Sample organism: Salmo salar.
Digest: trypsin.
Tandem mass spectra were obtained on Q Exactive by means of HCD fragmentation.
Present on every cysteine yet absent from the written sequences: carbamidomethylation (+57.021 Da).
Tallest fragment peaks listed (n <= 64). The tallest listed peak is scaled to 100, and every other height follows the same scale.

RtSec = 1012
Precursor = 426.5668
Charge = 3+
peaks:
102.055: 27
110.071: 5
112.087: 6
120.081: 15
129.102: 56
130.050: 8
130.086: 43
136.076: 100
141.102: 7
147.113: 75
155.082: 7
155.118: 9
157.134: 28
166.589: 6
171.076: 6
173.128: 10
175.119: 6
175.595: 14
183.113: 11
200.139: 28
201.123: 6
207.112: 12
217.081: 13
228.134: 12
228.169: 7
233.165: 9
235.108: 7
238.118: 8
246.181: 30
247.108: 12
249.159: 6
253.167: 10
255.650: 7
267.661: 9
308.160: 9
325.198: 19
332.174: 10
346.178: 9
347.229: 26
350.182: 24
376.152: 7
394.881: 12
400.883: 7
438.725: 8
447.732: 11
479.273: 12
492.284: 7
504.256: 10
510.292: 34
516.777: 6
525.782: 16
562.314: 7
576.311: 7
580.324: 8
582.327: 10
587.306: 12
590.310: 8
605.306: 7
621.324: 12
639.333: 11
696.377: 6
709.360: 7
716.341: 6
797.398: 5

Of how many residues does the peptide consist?
It contains 11 residues.

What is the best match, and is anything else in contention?
1. NLRPGTEYTVK, probability 0.99

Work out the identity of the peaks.
102.055 [imm(E)], 112.087 [imm(R-NH3)], 129.102 [y1-H2O], 130.086 [y1-NH3], 136.076 [imm(Y)], 147.113 [y1], 155.082 [int PG], 173.128 [int TV-CO], 183.113 [int TV-H2O], 200.139 [a2], 201.123 [int TV], 228.134 [b2], 228.169 [y2-H2O], 246.181 [y2], 255.650 [y4++], 347.229 [y3], 438.725 [y8-H2O++], 447.732 [y8++], 492.284 [y4-H2O], 510.292 [y4], 516.777 [y9-H2O++], 525.782 [y9++], 582.327 [y10++], 621.324 [y5-H2O], 639.333 [y5], 797.398 [y7]

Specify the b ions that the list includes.
b2.